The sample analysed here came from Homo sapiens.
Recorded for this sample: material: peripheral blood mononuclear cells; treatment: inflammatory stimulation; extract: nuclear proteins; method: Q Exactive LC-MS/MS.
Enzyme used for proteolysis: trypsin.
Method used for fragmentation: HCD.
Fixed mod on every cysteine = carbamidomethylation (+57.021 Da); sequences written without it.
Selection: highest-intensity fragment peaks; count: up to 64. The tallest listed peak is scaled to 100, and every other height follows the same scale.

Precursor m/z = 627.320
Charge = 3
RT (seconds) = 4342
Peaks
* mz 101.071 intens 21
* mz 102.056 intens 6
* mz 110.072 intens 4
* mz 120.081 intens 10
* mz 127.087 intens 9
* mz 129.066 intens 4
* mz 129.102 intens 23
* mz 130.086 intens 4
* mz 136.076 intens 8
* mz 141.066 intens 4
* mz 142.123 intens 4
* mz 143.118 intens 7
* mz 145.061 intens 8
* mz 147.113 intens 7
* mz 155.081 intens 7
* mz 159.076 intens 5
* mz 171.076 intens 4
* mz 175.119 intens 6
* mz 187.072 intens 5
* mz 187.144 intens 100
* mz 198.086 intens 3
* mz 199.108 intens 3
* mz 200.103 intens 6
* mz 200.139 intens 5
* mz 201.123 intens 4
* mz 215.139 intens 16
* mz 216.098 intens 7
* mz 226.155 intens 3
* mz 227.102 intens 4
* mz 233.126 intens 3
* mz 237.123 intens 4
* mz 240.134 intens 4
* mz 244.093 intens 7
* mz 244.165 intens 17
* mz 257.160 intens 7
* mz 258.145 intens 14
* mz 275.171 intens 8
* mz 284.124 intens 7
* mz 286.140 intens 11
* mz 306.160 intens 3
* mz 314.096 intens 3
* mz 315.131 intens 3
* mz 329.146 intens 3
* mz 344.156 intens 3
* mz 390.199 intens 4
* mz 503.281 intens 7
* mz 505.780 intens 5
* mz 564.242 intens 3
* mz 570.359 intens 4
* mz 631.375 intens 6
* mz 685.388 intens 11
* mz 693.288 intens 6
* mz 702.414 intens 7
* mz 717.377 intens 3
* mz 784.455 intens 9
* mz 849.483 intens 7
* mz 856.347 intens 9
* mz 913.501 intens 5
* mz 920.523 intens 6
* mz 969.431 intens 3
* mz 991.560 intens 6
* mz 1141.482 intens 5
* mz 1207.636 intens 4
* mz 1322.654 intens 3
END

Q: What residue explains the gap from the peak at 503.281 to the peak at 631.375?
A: Delta = 128.094; match: lysine (K) (residue mass 128.095).

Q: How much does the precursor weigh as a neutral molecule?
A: 1878.938 Da = 3 × (m/z − 1.00728).

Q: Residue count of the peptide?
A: The peptide is 18 residues long.

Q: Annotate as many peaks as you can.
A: 101.071 is Q immonium | 102.056 is E immonium | 120.081 is F immonium | 129.066 is int(GA) | 129.102 is y1-H2O | 130.086 is y1-NH3 | 145.061 is int(SG) | 147.113 is y1 | 187.144 is a2 | 198.086 is int(SGA-H2O) | 200.103 is int(AQ) | 200.139 is int(AK) | 201.123 is int(LS) | 215.139 is b2 | 216.098 is int(SGA) | 244.093 is int(QD) | 257.160 is y2-H2O | 258.145 is y2-NH3 | 275.171 is y2 | 315.131 is int(AQD) | 344.156 is int(SGAQ) | 390.199 is y3 | 503.281 is y4 | 631.375 is y5 | 685.388 is y6-NH3 | 702.414 is y6 | 849.483 is y7 | 920.523 is y8 | 991.560 is y9 | 1207.636 is y11 | 1322.654 is y12

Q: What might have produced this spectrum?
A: {"TLSGAQDSEAAFAKLDQK": "99%"}

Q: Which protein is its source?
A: Telomeric repeat-binding factor 2 (TERF2, Q15554), residues 336 to 353.

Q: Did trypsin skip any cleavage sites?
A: Missed cleavage count: 1; located after K14.

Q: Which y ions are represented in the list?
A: y1, y2, y3, y4, y5, y6, y7, y8, y9, y11 and y12.